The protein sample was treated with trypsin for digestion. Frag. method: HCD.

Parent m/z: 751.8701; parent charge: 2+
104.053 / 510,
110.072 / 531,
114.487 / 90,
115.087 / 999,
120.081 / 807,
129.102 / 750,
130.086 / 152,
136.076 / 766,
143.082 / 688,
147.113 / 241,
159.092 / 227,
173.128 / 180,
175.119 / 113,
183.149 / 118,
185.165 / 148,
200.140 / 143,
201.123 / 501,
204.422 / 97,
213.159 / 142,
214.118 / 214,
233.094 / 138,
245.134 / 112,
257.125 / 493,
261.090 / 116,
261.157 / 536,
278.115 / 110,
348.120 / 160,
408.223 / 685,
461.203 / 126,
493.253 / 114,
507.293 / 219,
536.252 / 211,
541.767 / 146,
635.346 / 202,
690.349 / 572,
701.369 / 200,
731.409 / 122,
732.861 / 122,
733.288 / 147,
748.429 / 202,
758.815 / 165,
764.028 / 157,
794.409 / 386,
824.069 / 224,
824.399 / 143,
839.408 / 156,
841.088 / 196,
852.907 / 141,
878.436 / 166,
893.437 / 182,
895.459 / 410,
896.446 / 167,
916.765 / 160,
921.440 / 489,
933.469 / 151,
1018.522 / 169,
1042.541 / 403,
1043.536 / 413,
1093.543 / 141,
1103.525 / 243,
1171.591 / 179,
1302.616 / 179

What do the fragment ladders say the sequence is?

The 2+ precursor ion, m/z 751.8701, has neutral mass 1501.726 Da.

y ions read from the C-terminal end; the starting point is water plus a proton (19.018):
y1 147.113: +128.095 = K
y2 261.157: +114.044 = N
y3 408.223: +147.066 = F
y4 507.293: +99.070 = V
y5 635.346: +128.053 = Q
y6 748.429: +113.083 = L/I
y7 895.459: +147.030 = M(+15.99)
y8 1042.541: +147.082 = F
y9 1171.591: +129.050 = E
y10 1302.616: +131.025 = M
MH+ minus the last y ion: 200.12 = a mass that would fit L/I + S, or T + V

b series, read from the N-terminus, starting from a proton (1.007):
b2 201.123: +200.116 = a mass that would fit L/I + S, or T + V
b4 461.203: +260.080 = a mass that would fit E + M

That gives [gap 200.116]MEFM[Oxidation]LQVFNK; these steps do not settle the rest. L is written for L/I.

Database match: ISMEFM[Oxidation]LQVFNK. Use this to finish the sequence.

200.116 Da is IS, whose residues add up to 200.116.
Its calculated mass is 1501.731 Da, and the precursor gives 1501.726.

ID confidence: 0.99
Fragment assignments: 104.053 imm. M | 120.081 imm. F | 129.102 y1-18 | 130.086 y1-17 | 147.113 y1 | 173.128 a2 | 201.123 b2 | 261.157 y2 | 348.120 int SME | 408.223 y3 | 461.203 b4 | 507.293 y4 | 536.252 int FM[Oxidation]LQ | 635.346 y5 | 731.409 y6-17 | 748.429 y6 | 878.436 y7-17 | 895.459 y7 | 1042.541 y8 | 1043.536 y8 M+1 | 1171.591 y9 | 1302.616 y10